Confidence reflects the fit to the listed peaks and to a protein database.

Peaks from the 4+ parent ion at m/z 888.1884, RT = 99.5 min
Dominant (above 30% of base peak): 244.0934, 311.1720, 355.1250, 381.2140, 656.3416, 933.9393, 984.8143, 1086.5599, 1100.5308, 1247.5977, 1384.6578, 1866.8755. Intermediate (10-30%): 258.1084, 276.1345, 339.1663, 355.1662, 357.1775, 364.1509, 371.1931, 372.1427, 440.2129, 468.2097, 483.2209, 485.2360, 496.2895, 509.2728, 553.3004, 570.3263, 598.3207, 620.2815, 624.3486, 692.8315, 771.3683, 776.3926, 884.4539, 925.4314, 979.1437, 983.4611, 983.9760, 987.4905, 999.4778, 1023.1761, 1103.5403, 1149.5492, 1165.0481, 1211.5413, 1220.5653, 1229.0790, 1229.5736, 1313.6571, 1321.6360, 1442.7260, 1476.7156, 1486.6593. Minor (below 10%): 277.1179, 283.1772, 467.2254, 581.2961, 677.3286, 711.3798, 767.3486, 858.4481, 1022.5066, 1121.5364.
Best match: LQENLPNVK(cam)QSFEVPEQQHFTDLDFQFSK
Match confidence: fairly confident
Theoretical neutral mass: 3548.7212 Da; Bonds covered: 18 of 28; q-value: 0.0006; Protein: Egg-specific protein (693022, Q17219); Protein positions: 513-541; Organism: Bombyx mori; Stretches of unproven order: L1-Q2, P6-V8, F12-V14, P15-Q18, F27-K29
Peak identities:
ion	m/z
y3	381.2140
y4	509.2728
y5	656.3416
y6	771.3683
y7	884.4539
y8	999.4778
y9	1100.5308
y10	1247.5977
y11	1384.6578
y11 2+	692.8315
y15	1866.8755
y15 2+	933.9393
y18 2+	1121.5364
y19 2+	1165.0481
y20 2+	1229.0790
y21 2+	1321.6360
y24 2+	1476.7156
y24 3+	984.8143
y25 3+	1022.5066
y27 3+	1103.5403
b3	371.1931
b4	485.2360
b5	598.3207
y15-NH3 2+	925.4314
y20-NH3 2+	1220.5653
b4-H2O	467.2254
b4-NH3	468.2097
b5-NH3	581.2961
a5	570.3263
internal-EN	244.0934
internal-QE	258.1084
internal-FQ	276.1345
internal-FE	277.1179
internal-PNV	311.1720
internal-ENL-H2O	339.1663
internal-ENL	357.1775
internal-SFE	364.1509
internal-PEQQ	483.2209
internal-PNVK(cam)	496.2895
internal-PEQQH	620.2815
internal-PNVK(cam)Q	624.3486
internal-PNVK(cam)QS	711.3798
internal-PEQQHF	767.3486
y20 2+ isotope	1229.5736

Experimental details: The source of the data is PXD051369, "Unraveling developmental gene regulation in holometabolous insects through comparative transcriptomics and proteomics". The biological source of the sample is Bombyx mori. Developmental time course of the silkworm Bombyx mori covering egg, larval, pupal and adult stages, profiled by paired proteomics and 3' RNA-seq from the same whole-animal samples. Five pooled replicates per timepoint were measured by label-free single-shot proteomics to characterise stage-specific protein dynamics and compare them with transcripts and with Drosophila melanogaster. The sample: material: whole animal; time: egg, freshly laid (white); stage: egg. The digesting enzyme was trypsin. Instrument: Orbitrap Exploris 480; fragmentation: HCD.